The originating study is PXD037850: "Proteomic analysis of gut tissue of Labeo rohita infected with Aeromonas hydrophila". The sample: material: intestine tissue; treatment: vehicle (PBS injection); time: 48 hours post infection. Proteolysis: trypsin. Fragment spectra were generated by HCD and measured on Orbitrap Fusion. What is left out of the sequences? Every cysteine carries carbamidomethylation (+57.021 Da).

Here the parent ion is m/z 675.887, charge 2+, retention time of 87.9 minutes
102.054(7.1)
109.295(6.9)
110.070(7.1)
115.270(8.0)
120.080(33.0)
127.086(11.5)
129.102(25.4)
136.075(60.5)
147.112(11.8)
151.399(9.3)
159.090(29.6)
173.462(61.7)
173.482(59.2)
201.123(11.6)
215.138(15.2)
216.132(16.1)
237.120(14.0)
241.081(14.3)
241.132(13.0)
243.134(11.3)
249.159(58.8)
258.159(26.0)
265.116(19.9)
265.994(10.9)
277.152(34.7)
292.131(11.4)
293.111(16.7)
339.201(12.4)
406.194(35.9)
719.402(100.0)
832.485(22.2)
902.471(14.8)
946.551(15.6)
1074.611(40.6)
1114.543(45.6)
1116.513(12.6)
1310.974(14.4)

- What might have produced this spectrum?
  - IYELLPQISFK - 0.99

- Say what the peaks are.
  719.402 = y(6), 136.075 = immonium Y, 249.159 = a(2), 1074.611 = y(9), 406.194 = b(3), 277.152 = b(2), 120.080 = immonium F, 129.102 = y(1)-H2O, 832.485 = y(7), 265.116 = internal YE-CO, 293.111 = internal YE, 215.138 = internal EL-CO, 339.201 = internal LPQ, 147.112 = y(1), 201.123 = internal IS, 243.134 = internal EL, 102.054 = immonium E